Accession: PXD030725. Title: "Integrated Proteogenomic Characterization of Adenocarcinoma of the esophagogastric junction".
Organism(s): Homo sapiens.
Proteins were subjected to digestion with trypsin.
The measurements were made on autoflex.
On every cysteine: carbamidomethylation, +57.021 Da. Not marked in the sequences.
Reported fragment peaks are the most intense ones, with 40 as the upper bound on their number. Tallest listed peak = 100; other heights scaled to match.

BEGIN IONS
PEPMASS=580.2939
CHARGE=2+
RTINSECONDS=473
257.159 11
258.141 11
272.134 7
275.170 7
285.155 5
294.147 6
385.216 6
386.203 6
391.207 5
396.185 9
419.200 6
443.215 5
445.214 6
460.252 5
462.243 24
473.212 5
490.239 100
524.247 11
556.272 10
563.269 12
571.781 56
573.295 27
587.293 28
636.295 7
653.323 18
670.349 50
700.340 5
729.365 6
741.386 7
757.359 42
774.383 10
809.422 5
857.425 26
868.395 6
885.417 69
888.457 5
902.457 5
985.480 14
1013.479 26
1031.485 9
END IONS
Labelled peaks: 275.170 (y2), 460.252 (y4), 573.295 (y5), 670.349 (y6), 741.386 (y7), 888.457 (y8), 272.134 (b2), 419.200 (b3), 490.239 (b4), 587.293 (b5), 294.147 (b5^2), 700.340 (b6), 757.359 (b7), 885.417 (b8), 443.215 (b8^2), 1013.479 (b9), 257.159 (y2-18), 258.141 (y2-17), 385.216 (y3-18), 386.203 (y3-17), 556.272 (y5-17), 653.323 (y6-17), 985.480 (y9-18), 473.212 (b4-17), 868.395 (b8-17), 391.207 (a3), 462.243 (a4), 729.365 (a7), 857.425 (a8), 571.781 (p-17^2), 396.185 (internal-PP[Oxidation]GQ), 524.247 (internal-PP[Oxidation]GQQ)
Likeliest peptide: RDFAPP[Oxidation]GQQK
Probability: 90%
Modifications: oxidation on P6
Monoisotopic mass: 1158.5782 Da
Mass error: -4.2 ppm
Bond coverage: 8 of 9
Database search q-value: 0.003
Protein: Voltage-gated monoatomic cation channel TMEM109 (TMEM109, Q9BVC6)
Residues: 37-46
Taxon: Homo sapiens
Measured neutral mass: 1158.573 Da
Order taken from the database: R1-D2